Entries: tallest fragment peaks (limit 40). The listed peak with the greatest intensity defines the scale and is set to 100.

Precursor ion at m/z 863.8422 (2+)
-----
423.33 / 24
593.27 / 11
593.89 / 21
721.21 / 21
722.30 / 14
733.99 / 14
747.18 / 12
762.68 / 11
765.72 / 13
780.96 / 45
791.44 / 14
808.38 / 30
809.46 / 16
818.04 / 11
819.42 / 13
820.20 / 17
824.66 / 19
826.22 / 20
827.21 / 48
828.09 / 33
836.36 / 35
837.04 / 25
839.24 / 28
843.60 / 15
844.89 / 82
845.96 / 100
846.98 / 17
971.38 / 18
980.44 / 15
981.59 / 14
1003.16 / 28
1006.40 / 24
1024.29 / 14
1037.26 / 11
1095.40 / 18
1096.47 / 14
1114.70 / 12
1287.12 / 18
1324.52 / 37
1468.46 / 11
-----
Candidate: GGC[Carbamidomethyl]GADNDSGDGAGIM[Oxidation]TR
Certainty: probable
Modified residues: carbamidomethylation on C3 and oxidation on M16
Precursor mass error: +0.9 ppm
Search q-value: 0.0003
Protein's organism: Ceratopteris richardii
Precursor neutral mass: 1725.670 Da
Identified fragments: y13 = 1324.52, y8 = 836.36, y3 = 423.33, b11 = 1006.40, y7 = 721.21, y11 = 1095.40, y10 = 980.44, y11 iso1 = 1096.47, y8-NH3 = 819.42, b8 = 747.18, y5 = 593.27

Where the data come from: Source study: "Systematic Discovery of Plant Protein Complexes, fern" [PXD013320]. This sample is of Ceratopteris richardii origin. Experimental condition: run type: fraction series; material: frond extract; extract: native extract, size exclusion chromatography. The peptides come from proteins digested with trypsin. Instrument | Orbitrap Fusion. Expect fragment mass errors of up to 0.5 m/z.